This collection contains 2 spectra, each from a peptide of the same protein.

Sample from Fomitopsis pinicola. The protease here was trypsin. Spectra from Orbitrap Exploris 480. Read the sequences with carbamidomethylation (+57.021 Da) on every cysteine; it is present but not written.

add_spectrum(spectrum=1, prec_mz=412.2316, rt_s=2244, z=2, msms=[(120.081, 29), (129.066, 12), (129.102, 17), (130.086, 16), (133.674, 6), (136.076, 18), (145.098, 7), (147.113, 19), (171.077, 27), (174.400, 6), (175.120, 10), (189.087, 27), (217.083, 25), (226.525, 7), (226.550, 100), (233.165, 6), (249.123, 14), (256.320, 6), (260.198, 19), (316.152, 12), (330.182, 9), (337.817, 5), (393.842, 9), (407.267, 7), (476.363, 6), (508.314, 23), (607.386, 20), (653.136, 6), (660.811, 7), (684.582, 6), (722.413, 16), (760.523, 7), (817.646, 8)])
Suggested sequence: TDVTFIK [near certain, 99%]
Assignments: {"y1 +K": 147.11, "y2 +I": 260.20, "y3 +F": 407.27, "y4 +T": 508.31, "y5 +V": 607.39, "y6 +D": 722.41, "b2 +TD": 217.08, "b3 +V": 316.15, "y1-H2O": 129.10, "y1-NH3": 130.09, "a2": 189.09, "int TF": 249.12, "imm. F": 120.08}

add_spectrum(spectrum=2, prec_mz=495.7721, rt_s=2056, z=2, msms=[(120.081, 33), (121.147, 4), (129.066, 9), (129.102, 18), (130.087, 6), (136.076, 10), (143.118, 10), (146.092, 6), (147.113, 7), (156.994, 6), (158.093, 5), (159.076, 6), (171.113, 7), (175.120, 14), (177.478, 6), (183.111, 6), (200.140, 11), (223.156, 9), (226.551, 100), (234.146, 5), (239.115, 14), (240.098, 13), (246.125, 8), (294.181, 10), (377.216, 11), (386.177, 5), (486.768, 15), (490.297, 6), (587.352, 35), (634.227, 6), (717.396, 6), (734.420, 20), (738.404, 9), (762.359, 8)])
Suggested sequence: QQFPLTTR [near certain, 99%]
Assignments: {"y1 +R": 175.12, "y3 +TT": 377.22, "y4 +L": 490.30, "y5 +P": 587.35, "y5++": 294.18, "y6 +F": 734.42, "y1-NH3": 158.09, "y6-NH3": 717.40, "b2-H2O": 239.12, "b2-NH3": 240.10, "prec-H2O++": 486.77, "imm. F": 120.08}

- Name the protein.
  Vesicular-fusion protein SEC18 (FOMPIDRAFT_1037363, S8E611, Fomitopsis schrenkii).

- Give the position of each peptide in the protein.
  QQFPLTTR (99-106), TDVTFIK (239-245).

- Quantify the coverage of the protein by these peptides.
  2% (15 of 807 residues).